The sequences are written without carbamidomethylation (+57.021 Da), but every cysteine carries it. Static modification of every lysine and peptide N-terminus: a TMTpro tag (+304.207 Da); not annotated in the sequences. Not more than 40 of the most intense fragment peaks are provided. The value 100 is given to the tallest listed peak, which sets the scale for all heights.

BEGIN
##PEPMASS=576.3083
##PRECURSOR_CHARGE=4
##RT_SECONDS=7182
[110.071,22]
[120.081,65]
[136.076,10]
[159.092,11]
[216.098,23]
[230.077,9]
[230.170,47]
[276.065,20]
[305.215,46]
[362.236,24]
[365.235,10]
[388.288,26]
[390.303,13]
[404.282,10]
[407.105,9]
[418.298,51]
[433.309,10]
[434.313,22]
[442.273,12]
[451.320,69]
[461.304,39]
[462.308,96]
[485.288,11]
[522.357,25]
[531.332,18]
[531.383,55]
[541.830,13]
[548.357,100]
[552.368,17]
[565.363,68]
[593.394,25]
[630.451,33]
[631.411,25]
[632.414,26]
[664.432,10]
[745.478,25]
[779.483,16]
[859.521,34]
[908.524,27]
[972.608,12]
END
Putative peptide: ILVDNLCDMEMVNK (0.99)
Modified residues: only the fixed ones
Theoretical neutral mass: 2301.2028 Da
Intensity explained: 37%
Bond coverage: 9 of 13
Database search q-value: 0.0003
Protein's organism: Homo sapiens
Ions assigned:
305.215 → tag ion
390.303 → a1
407.105 → internal CDM
418.298 → b1
433.309 → y1-H2O
451.320 → y1
531.383 → b2
565.363 → y2
630.451 → b3
664.432 → y3
745.478 → b4
859.521 → b5
972.608 → b6

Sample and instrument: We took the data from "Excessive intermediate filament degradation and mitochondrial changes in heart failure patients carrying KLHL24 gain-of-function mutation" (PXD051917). Material from Homo sapiens was analysed. The study asks how a gain-of-function mutation in the ubiquitin ligase adaptor KLHL24 causes heart failure. It compares patient-derived induced pluripotent stem cell cardiomyocytes carrying the mutation with gene-repaired isogenic controls by TMT proteomics, and patient left ventricle tissue with control tissue by label-free proteomics. Protein cleavage by trypsin. Instrument: Orbitrap Exploris 480, HCD.